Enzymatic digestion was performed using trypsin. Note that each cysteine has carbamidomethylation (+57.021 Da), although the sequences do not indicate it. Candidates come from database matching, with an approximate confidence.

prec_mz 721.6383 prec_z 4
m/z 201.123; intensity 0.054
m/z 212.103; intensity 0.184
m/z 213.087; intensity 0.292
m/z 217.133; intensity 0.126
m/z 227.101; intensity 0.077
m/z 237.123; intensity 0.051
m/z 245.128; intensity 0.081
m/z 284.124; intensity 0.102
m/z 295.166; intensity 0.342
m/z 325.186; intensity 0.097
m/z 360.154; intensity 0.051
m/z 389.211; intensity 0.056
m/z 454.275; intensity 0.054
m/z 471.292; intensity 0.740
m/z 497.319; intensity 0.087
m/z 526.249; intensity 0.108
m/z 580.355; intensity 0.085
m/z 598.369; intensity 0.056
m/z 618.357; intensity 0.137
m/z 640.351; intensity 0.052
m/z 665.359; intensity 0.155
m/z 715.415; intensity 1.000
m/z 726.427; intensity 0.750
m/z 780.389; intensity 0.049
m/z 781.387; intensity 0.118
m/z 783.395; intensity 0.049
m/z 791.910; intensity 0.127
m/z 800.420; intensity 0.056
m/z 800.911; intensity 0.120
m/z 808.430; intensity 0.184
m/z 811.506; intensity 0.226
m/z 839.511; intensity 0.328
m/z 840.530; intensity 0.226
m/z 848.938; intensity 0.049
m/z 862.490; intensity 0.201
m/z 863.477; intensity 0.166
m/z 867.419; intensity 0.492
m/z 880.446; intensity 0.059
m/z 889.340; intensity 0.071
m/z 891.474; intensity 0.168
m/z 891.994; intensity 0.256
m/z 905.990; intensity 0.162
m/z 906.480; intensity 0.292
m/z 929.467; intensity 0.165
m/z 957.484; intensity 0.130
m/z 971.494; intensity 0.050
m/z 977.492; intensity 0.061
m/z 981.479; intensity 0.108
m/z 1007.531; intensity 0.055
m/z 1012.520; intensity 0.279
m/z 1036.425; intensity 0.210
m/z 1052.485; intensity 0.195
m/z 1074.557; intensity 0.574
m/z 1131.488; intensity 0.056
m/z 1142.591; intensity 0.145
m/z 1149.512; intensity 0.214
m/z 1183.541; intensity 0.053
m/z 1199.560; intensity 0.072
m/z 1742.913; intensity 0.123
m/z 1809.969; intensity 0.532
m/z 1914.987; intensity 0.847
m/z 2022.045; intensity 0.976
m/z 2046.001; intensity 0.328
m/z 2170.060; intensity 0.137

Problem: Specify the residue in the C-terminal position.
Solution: Lysine (K)

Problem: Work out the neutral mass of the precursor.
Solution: 2882.524 Da, which is the difference m/z − 1.00728 multiplied by 4.

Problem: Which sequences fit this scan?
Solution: VRQITQLMGDVDRSPLPDFPFPNIK, 0.99

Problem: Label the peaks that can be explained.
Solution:
471.292,y4
618.357,y5
715.415,y6
862.490,y7
977.492,y8
1074.557,y9
957.484,y17^2+
497.319,b4
598.369,b5
726.427,b6
839.511,b7
1142.591,b10
800.420,b14^2+
848.938,b15^2+
1809.969,b16
2022.045,b18
454.275,y4-NH3
580.355,b5-H2O
791.910,b14-NH3^2+
212.103,int(PN)
213.087,int(PD)
217.133,int(FP-CO)
245.128,int(FP)
325.186,int(PNI)
360.154,int(PDF)

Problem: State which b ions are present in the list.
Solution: b4, b5, b6, b7, b10, b14, b15, b16 and b18.

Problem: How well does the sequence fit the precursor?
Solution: A theoretical m/z of 721.6351 puts the error at +4.4 ppm.

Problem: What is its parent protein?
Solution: 2,3-bisphosphoglycerate-independent phosphoglycerate mutase (SMACR_03693, A0A8S9A4J1), residues 266 to 290.

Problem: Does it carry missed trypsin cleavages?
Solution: No cut occurred after R2 and R13, so the count is 2.